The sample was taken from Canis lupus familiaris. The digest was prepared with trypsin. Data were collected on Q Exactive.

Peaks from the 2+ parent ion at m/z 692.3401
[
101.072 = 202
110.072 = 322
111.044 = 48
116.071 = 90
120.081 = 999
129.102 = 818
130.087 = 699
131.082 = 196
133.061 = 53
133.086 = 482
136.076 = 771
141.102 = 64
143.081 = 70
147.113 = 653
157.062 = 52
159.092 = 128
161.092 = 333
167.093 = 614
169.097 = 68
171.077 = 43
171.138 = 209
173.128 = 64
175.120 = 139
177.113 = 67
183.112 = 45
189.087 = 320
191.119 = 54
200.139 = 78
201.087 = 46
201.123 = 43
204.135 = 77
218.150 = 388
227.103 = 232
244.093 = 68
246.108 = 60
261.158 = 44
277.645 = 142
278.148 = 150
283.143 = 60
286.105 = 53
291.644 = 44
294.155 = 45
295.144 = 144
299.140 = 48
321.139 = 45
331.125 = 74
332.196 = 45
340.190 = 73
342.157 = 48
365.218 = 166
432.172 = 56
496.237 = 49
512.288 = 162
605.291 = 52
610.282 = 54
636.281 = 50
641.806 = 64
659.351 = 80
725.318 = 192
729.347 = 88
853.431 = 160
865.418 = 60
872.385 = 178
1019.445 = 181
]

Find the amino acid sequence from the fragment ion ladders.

The 2+ precursor ion, m/z 692.3401, has neutral mass 1382.666 Da.

Here is the y series, read from the C-terminus and starting from water plus a proton (19.018):
y1 147.113: +128.095 = K
y2 218.150: +71.037 = A
y3 365.218: +147.068 = F
y4 512.288: +147.070 = F
y5 659.351: +147.063 = F
y6 853.431: +194.080 = H(+57.02)
From the last y ion up to MH+: 530.24 = a gap (residues unknown)

Series: b; read from: N-terminus; start: a proton (1.007):
b2 189.087: +188.080 = possibly G + M, or S + T (order not shown)
b4 432.172: +243.085 = possibly D + Q, or E + N, or G + W (order not shown)
b6 725.318: +293.146 = possibly H + R (order not shown)
b7 872.385: +147.067 = F
b8 1019.445: +147.060 = F
Gap between the last b ion and the whole peptide (MH+, less water): 346.22 = a gap (residues unknown)

From b 432.172, y 853.431 and the neutral mass: 99.08 = V

Sequence with mass gaps: <gap 188.080><gap 243.085>VH(cam)FFFAK.

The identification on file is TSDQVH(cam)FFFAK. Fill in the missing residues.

- TS: calculated 188.080, observed 188.080
- DQ: calculated 243.086, observed 243.085
Total: 1382.662 Da calculated, 1382.666 Da from the precursor.

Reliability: probable
Labelled peaks:
  120.081 Imm-F
  129.102 y1-H2O
  130.087 y1-NH3
  147.113 y1
  218.150 y2
  161.092 a2
  110.072 Imm-H
  189.087 b2
  101.072 Imm-Q
  725.318 b6
  1019.445 b8
  872.385 b7
  365.218 y3
  512.288 y4
  853.431 y6
  295.144 internal-FF
  659.351 y5
  200.139 y2-H2O
  331.125 internal-SDQ
  244.093 internal-DQ
  641.806 y10^2+
  432.172 b4
  610.282 b10-H2O^2+
  286.105 b3-H2O
  342.157 internal-H(cam)F
  294.155 internal-VH(cam)
  201.123 y2-NH3
  171.077 b2-H2O